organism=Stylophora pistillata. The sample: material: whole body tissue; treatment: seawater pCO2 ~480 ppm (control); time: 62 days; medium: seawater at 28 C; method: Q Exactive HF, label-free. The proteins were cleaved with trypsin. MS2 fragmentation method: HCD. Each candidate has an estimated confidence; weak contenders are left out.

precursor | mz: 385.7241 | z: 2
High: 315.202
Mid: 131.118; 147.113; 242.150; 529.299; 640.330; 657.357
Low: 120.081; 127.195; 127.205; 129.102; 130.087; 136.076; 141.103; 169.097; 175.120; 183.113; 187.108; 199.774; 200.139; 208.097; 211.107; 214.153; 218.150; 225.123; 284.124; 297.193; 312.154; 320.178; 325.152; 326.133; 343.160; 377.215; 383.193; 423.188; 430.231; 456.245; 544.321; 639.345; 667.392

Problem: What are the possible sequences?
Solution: IQVDPAK
Confidence in the match: 99%
Alternatives: n/a

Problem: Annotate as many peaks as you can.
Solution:
315.202 y3
529.299 y5
657.357 y6
640.330 y6-NH3
242.150 b2
147.113 y1
225.123 b2-NH3
430.231 y4
639.345 y6-H2O
129.102 y1-H2O
218.150 y2
320.178 y6-H2O++
169.097 int(PA)
130.087 y1-NH3
200.139 y2-H2O
343.160 int(QVD)
297.193 y3-H2O
383.193 int(VDPA)
141.103 int(PA-CO)
456.245 b4
284.124 int(DPA)
312.154 int(VDP)
377.215 p-NH3++
214.153 a2

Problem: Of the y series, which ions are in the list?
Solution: y1, y2, y3, y4, y5 and y6.

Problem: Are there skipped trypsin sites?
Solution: Zero.